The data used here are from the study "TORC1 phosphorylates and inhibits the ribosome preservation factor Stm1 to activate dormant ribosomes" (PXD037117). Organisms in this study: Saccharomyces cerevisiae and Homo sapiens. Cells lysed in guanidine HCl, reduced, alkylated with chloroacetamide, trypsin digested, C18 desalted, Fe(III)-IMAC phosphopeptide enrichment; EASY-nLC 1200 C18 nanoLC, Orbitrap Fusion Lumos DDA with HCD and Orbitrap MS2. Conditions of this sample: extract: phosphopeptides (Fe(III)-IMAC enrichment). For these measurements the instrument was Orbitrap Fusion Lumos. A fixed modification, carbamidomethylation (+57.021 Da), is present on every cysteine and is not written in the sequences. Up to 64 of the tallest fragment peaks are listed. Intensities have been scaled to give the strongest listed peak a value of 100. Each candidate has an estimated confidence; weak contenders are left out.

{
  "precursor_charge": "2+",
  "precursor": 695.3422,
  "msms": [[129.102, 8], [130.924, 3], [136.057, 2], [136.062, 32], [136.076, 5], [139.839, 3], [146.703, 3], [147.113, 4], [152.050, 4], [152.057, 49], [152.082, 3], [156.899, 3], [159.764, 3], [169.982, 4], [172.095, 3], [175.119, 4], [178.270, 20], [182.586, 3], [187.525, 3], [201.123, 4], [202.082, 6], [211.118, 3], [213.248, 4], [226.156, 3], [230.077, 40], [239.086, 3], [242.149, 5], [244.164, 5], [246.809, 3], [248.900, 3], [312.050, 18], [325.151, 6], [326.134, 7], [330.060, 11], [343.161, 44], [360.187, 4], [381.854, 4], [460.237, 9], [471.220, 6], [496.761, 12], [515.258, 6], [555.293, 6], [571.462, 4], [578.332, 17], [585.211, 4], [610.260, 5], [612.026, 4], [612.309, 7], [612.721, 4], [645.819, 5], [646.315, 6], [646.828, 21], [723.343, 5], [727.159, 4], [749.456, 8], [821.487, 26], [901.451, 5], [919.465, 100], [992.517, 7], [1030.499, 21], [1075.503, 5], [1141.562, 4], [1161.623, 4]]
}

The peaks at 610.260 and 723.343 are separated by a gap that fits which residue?
The peaks are 113.083 apart, matching leucine or isoleucine (L/I) with residue mass 113.084.

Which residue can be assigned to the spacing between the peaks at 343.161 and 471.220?
The distance between the peaks is 128.059, which fits the residue mass of glutamine (Q), 128.059.

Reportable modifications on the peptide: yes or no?
Yes, it has phosphorylation on T10.

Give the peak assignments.
147.113: y1
244.164: y2
610.260: y5
723.343: y6
919.465: y8
460.237: y8++
230.077: b2
343.161: b3
471.220: b4
129.102: y1-H2O
226.156: y2-H2O
821.487: y8-H3PO4
901.451: y8-H2O
1030.499: y9-NH3
515.258: y9-H2O++
325.151: b3-H2O
326.134: b3-NH3
202.082: a2
242.149: LQ internal

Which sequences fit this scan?
NDLQPVLNAT[+79.9663]PK
Estimated probability: 99%
Alternatives: nothing close

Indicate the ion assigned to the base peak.
Identity of m/z 919.465: y8 - the last 8 residues (PVLNATPK), charge 1+.